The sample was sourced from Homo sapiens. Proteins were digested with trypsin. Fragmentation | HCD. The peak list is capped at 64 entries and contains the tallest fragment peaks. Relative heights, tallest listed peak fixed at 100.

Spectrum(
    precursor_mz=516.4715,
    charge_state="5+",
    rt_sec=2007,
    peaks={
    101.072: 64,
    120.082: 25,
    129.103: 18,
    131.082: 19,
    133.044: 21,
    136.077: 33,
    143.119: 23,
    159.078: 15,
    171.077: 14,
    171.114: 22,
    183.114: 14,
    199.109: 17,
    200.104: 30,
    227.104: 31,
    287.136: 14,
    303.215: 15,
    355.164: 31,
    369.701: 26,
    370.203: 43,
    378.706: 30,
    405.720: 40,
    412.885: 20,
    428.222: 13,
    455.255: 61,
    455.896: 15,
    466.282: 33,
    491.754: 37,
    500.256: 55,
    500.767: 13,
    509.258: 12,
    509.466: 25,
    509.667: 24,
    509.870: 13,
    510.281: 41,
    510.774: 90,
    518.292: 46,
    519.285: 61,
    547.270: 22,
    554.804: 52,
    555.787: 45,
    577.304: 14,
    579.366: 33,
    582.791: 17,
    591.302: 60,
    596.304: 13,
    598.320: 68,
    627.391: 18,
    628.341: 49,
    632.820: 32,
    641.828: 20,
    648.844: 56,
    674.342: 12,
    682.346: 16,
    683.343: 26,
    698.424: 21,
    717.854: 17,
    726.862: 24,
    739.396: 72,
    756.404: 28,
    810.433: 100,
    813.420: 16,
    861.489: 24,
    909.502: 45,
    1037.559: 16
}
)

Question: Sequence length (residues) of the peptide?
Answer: Its length is 22 residues.

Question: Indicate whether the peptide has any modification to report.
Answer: Yes. Mods: carbamidomethylation on C18.

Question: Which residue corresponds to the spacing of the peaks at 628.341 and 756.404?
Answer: Spacing 128.063 -> glutamine (Q), residue mass 128.059.

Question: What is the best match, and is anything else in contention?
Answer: VREDKQPEQATTSAQVAC(cam)LYRK
Match confidence: firm, 99%
Close rivals: none

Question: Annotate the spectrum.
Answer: y(2) at 303.215 | y(3) at 466.282 | y(4) at 579.366 | y(5) at 739.396 | y(5)(2+) at 370.203 | y(6) at 810.433 | y(6)(2+) at 405.720 | y(7) at 909.502 | y(7)(2+) at 455.255 | y(8) at 1037.559 | y(8)(2+) at 519.285 | y(9)(2+) at 554.804 | y(10)(2+) at 598.320 | y(11)(2+) at 648.844 | b(5) at 628.341 | b(6) at 756.404 | b(6)(2+) at 378.706 | b(8)(2+) at 491.754 | b(9)(2+) at 555.787 | b(10)(2+) at 591.302 | b(11)(2+) at 641.828 | b(11)(3+) at 428.222 | y(1)-H2O at 129.103 | y(8)-NH3(2+) at 510.774 | b(2)-NH3(2+) at 120.082 | b(6)-H2O(2+) at 369.701 | b(9)-NH3(2+) at 547.270 | b(10)-NH3(2+) at 582.791 | b(11)-H2O(2+) at 632.820 | b(12)-H2O(2+) at 683.343 | b(13)-H2O(2+) at 726.862 | int(SA-CO) at 131.082 | int(VA-CO) at 143.119 | int(SA) at 159.078 | int(VA) at 171.114 | int(PE-CO) at 199.109 | int(QA) at 200.104 | int(PE) at 227.104 | int(SAQ) at 287.136 | int(QPE) at 355.164 | imm Q at 101.072 | imm C(cam) at 133.044 | imm Y at 136.077

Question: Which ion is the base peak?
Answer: The m/z 810.433 peak is y(6), meaning the last 6 residues (ACLYRK), charge 1+.